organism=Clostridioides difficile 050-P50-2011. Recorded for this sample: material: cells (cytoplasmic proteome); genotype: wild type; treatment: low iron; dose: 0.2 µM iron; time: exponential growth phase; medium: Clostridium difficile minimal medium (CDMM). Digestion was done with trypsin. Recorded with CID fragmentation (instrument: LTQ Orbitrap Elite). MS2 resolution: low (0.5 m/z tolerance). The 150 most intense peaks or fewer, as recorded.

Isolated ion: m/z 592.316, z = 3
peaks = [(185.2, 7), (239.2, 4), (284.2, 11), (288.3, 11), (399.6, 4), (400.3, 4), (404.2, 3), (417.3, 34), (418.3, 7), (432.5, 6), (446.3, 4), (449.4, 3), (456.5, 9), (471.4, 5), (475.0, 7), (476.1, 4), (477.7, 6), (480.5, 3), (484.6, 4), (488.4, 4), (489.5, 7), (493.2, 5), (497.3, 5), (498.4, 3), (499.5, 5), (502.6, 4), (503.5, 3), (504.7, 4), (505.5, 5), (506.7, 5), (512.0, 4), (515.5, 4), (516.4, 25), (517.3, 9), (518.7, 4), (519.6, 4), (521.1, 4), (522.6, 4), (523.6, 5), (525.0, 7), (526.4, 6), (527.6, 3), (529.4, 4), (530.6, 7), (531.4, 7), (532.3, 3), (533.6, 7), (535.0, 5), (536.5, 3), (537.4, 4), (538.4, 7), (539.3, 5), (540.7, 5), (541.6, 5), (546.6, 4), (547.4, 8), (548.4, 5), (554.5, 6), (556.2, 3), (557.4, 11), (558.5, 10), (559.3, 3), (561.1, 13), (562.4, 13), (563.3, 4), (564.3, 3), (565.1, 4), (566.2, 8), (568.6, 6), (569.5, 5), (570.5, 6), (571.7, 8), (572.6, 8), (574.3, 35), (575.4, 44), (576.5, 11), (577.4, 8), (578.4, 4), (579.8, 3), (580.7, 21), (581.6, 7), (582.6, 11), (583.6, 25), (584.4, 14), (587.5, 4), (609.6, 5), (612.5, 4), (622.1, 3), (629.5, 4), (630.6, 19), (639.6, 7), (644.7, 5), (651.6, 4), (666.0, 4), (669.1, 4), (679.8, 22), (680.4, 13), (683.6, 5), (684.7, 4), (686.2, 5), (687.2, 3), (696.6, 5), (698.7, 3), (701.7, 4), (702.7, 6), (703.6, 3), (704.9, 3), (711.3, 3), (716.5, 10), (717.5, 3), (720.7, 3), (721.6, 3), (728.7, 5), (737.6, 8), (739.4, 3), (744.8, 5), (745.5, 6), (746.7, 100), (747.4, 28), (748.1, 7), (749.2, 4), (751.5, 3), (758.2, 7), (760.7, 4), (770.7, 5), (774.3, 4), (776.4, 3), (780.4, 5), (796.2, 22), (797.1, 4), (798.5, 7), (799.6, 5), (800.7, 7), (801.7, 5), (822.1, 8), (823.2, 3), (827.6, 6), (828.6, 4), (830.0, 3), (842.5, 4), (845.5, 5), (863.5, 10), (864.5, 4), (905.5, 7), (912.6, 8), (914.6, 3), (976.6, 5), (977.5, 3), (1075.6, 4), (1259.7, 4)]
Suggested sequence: AIVPSGASTGAFEAVELR (99%)
Mods: none
Elemental formula: C78H127N21O26
Bonds covered: 8 of 17
Source protein: Enolase (eno, Q181T5)
Location: 35-52
Order not fixed by the main ion series: A1-I2, P4-A11, L17-R18
Annotated peaks:
ion	m/z
y15^2+	746.7
y3	417.3
y4	516.4
y16^2+	796.2
b15^2+	679.8
b14^2+	630.6
b3	284.2
y2	288.3
y6	716.5
y7	863.5
y4 M+1	517.3
y15-18^2+	737.6
b11	912.6
y3 M+1	418.3
b2	185.2
y5	587.5
b14	1259.7
y7 M+1	864.5
y6 M+1	717.5